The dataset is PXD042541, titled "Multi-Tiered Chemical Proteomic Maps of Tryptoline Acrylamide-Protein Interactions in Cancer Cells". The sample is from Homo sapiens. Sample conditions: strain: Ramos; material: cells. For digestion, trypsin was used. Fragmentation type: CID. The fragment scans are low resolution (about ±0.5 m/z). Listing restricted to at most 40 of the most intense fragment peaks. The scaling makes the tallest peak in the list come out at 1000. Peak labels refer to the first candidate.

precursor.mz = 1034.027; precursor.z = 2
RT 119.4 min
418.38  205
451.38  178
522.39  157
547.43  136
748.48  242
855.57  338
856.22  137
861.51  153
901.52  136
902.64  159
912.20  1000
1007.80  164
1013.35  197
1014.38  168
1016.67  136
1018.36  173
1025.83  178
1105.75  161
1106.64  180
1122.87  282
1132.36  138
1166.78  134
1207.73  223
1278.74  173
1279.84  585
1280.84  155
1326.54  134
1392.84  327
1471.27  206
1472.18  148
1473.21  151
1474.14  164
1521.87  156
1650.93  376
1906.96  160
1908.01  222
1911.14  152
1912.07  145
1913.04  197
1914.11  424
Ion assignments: y4 522.39, y7 +SYE 901.52, y7++ 451.38, y9 +GF 1105.75, b1 +(tmtpro)-I 418.38, b2 +E 547.43, b5 +ENA 861.51, b8 +TGF 1166.78, precursor-NH3++ 1025.83
Match: (tmtpro)-IEENATGFSYESLFR [90%]
Mods: a TMTpro tag on the N-terminus | Chemical formula: C87[13C]7H140N20[15N]2O30 | Monoisotopic mass: 2066.0281 Da | Intensity explained: 16% | Bonds covered: 6 of 14 | Protein's organism: Homo sapiens | Measured neutral mass: 2066.039 Da | Order not shown by the fragments: E3-A5, G7-F8, S9-E11, S12-R15